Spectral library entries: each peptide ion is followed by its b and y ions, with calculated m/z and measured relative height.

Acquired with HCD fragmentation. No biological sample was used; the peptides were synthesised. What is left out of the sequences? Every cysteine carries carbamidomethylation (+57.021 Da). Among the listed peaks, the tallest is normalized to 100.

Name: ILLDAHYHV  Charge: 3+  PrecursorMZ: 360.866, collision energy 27
118.086  11 [y1]
227.175  27 [b2]
255.145  28 [y2]
278.137  8 [y4 2+]
313.656  30 [y5 2+]
371.169  24 [y6 2+]
418.208  30 [y3]
427.711  62 [y7 2+]
484.253  30 [y8 2+]
555.267  17 [y4]
626.305  32 [y5]
741.331  100 [y6]
854.416  25 [y7]

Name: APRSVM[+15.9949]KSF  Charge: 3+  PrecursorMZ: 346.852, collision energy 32
163.103  1 [b3 2+]
166.086  100 [y1]
169.097  5 [b2]
206.619  3 [b4 2+]
253.118  91 [y2]
256.153  1 [b5 2+]
264.628  1 [y4 2+]
314.162  1 [y5 2+]
325.198  7 [b3]
329.671  1 [b6 2+]
381.213  27 [y3]
393.718  4 [b7 2+]
435.729  17 [y7 2+]
437.234  3 [b8 2+]
484.255  48 [y8 2+]
511.299  11 [b5]
528.249  12 [y4]
658.334  5 [b6]
714.349  1 [y6]
870.450  1 [y7]

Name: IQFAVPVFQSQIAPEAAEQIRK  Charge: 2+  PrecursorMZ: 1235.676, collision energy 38
242.150  100 [b2]
303.214  4 [y2]
389.218  62 [b3]
460.255  27 [b4]
544.357  13 [y4]
656.377  5 [b6]
744.436  6 [y6]
815.473  20 [y7]
1041.569  54 [y9]
1041.571  54 [y19 2+]
1112.606  37 [y10]
1225.690  17 [y11]
1353.749  6 [y12]
1440.781  20 [y13]
1568.839  10 [y14]
1814.976  3 [y16]
1912.029  34 [y17]

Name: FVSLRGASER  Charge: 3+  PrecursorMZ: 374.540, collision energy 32
175.119  40 [y1]
247.144  2 [b2]
338.180  3 [y6 2+]
391.194  3 [y3]
394.722  4 [y7 2+]
409.730  1 [b8 2+]
438.238  100 [y8 2+]
462.231  2 [y4]
487.773  44 [y9 2+]
519.252  17 [y5]
675.353  1 [y6]
818.452  1 [b8]

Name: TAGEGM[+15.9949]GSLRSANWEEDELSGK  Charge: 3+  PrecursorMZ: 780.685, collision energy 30
147.113  8 [y1]
173.092  69 [b2]
204.134  16 [y2]
230.114  29 [b3]
291.166  30 [y3]
359.156  14 [b4]
404.250  18 [y4]
533.293  17 [y5]
648.320  13 [y6]
760.852  7 [y13 2+]
777.362  28 [y7]
817.394  12 [y14 2+]
889.421  69 [y16 2+]
906.405  26 [y8]
962.939  18 [y17 2+]
991.450  73 [y18 2+]
1055.971  12 [y19 2+]
1084.482  100 [y20 2+]
1092.484  11 [y9]
1206.527  12 [y10]

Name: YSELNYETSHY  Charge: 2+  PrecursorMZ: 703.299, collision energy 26
182.081  3 [y1]
251.103  60 [b2]
319.140  30 [y2]
380.145  66 [b3]
400.167  1 [y6 2+]
406.172  24 [y3]
457.188  3 [y7 2+]
493.229  21 [b4]
507.220  50 [y4]
513.730  5 [y8 2+]
578.251  6 [y9 2+]
607.272  12 [b5]
612.762  8 [b10 2+]
621.767  7 [y10 2+]
636.262  65 [y5]
770.336  5 [b6]
799.326  62 [y6]
899.378  2 [b7]
913.369  100 [y7]
1000.426  1 [b8]
1026.453  56 [y8]
1087.458  1 [b9]
1155.495  42 [y9]
1224.517  5 [b10]
1242.527  35 [y10]

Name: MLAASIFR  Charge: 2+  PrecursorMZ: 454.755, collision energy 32
175.119  6 [y1]
245.132  18 [b2]
261.655  1 [y4 2+]
316.169  7 [b3]
322.187  3 [y2]
387.206  1 [b4]
435.271  2 [y3]
522.303  14 [y4]
593.341  25 [y5]
664.378  100 [y6]
777.462  21 [y7]

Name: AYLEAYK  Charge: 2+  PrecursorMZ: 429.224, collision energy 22
147.113  2 [y1]
235.108  29 [b2]
310.176  3 [y2]
312.174  4 [y5 2+]
348.192  3 [b3]
381.213  6 [y3]
393.705  7 [y6 2+]
477.234  2 [b4]
510.256  19 [y4]
623.340  100 [y5]
786.403  14 [y6]

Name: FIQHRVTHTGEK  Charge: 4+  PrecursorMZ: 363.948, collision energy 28
147.113  55 [y1]
261.154  20 [b6 3+]
261.160  20 [b2]
333.177  17 [y3]
355.525  20 [y9 3+]
386.203  45 [y7 2+]
393.212  25 [b10 3+]
398.211  21 [y10 3+]
434.225  43 [y4]
435.906  98 [y11 3+]
532.783  100 [y9 2+]
589.315  28 [b10 2+]
596.813  42 [y10 2+]

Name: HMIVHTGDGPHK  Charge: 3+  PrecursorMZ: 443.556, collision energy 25
147.113  50 [y1]
269.107  38 [b2]
309.663  100 [b5 2+]
356.175  33 [y7 2+]
360.187  48 [b6 2+]
424.704  17 [y8 2+]
446.211  15 [b8 2+]
474.721  12 [b9 2+]
481.259  68 [b4]
523.248  10 [b10 2+]
530.780  16 [y10 2+]
591.777  68 [b11 2+]
596.301  54 [y11 2+]
610.294  58 [y6]
711.342  72 [y7]